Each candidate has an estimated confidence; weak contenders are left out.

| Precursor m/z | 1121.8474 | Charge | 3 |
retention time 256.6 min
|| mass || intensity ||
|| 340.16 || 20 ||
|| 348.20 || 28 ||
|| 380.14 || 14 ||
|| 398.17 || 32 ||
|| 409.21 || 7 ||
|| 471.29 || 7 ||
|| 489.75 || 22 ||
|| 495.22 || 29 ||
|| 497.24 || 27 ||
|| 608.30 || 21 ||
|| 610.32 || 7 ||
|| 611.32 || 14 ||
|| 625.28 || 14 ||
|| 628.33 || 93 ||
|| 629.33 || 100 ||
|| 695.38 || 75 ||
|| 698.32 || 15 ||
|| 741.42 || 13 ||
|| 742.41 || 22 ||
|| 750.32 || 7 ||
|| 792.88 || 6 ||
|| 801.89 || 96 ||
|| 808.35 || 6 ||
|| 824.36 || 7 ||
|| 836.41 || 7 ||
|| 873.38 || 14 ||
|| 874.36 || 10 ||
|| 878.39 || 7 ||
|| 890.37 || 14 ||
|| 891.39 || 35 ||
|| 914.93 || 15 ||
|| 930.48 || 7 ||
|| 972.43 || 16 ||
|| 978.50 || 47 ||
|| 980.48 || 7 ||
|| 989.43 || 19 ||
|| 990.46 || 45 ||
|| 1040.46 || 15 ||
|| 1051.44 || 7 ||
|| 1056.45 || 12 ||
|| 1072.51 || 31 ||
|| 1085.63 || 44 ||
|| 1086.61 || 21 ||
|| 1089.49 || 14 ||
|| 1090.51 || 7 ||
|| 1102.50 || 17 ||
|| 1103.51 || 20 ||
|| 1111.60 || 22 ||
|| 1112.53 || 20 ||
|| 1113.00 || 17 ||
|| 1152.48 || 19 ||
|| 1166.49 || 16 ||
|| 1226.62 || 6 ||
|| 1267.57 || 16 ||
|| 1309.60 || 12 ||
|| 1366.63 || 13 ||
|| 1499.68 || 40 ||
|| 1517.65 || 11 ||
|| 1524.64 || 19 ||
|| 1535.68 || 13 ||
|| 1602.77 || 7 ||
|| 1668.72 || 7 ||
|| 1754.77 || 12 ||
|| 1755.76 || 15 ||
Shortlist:
1) DPDSNPYSLLDTSEPEPPVDSEPGEPPPASAR as its M+1 isotope | low
Neutral mass: 3362.520 Da (M+1 peak)
Annotation:
- 801.89: y16^2+
- 695.38: y7
- 978.50: y10
- 348.20: y7^2+
- 489.75: y10^2+
- 1103.51: b10 iso1
- 1102.50: b10
- 914.93: y18^2+
- 625.28: internal PPVDSE
- 1309.60: y13
- 1090.51: y11-NH3
- 1602.77: y16
- 409.21: internal PPVD
- 792.88: y16-H2O^2+

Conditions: Species of origin: Homo sapiens. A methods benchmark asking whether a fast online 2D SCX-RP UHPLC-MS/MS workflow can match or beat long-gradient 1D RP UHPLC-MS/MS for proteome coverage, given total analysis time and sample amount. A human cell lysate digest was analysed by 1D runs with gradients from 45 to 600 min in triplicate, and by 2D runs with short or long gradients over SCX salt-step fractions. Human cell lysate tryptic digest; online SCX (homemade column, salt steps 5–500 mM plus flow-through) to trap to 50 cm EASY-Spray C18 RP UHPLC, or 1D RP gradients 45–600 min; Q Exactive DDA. Sample details: material: cell lysate tryptic digest; method: 1D RP UHPLC-MS/MS, 480 min gradient. Protein cleavage by trypsin. How were the ions fragmented? By HCD.